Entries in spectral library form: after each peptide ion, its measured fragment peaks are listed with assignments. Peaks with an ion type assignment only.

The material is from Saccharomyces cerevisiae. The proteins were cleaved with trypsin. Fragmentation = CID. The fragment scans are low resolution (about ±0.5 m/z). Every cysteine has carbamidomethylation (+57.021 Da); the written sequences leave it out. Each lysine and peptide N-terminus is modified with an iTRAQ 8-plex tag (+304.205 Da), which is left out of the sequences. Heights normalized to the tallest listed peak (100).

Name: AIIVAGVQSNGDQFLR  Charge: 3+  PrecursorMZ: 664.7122
288.13; 24 (y2)
435.17; 29 (y3)
464.80; 100 (b7++)
563.38; 16 (y4 or b9-H2O++)
572.21; 58 (b9++)
646.23; 20 (y12++)
678.12; 9 (y5)
701.50; 29 (b4)
735.17; 25 (y6)
772.30; 19 (b5)
779.43; 23 (b13++)
829.32; 26 (b6)
849.47; 21 (y7)
852.97; 66 (b14++)
909.51; 97 (b15++)
928.46; 26 (b7)
936.47; 43 (y8)
Estimated confidence: very high, 99%

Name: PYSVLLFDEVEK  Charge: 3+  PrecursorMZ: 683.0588
451.17; 48 (y1)
452.17; 10 (y1 M+1)
489.38; 16 (b6++)
562.80; 33 (b7++)
565.31; 7 (b2)
580.26; 36 (y2)
581.29; 7 (y2 M+1)
620.21; 8 (b8++)
734.52; 100 (b10++)
742.36; 23 (y10++)
798.79; 31 (b11++)
864.37; 6 (b5)
977.55; 7 (b6)
978.43; 5 (b6 M+1)
1124.55; 7 (b7)
1125.50; 3 (b7 M+1)
1239.69; 2 (b8)
Estimated confidence: very high, 99%

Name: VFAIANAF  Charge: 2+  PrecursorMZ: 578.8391
236.95; 17 (y2)
351.05; 18 (y3)
422.11; 31 (y4)
569.86; 93 (p-H2O++)
622.35; 38 (b3)
735.39; 100 (b4)
806.39; 42 (b5)
920.51; 36 (b6)
Estimated confidence: very high, 99%

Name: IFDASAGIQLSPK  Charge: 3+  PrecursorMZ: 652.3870
438.84; 2 (y5++)
451.25; 2 (y1)
483.70; 6 (b7++)
540.28; 21 (b8++)
547.22; 6 (b2-H2O)
548.28; 62 (y2)
549.39; 4 (y2 M+1)
604.40; 5 (b9++)
635.34; 22 (y3)
646.26; 5 (p-H2O+++)
660.92; 30 (b10++)
680.29; 1 (b3)
695.36; 5 (b11-H2O++)
704.36; 100 (b11++)
748.40; 5 (y4)
751.29; 3 (b4)
876.60; 2 (y5)
909.46; 3 (b6)
966.36; 5 (b7)
1079.46; 5 (b8)
1080.35; 2 (b8 M+1)
Estimated confidence: very high, 99%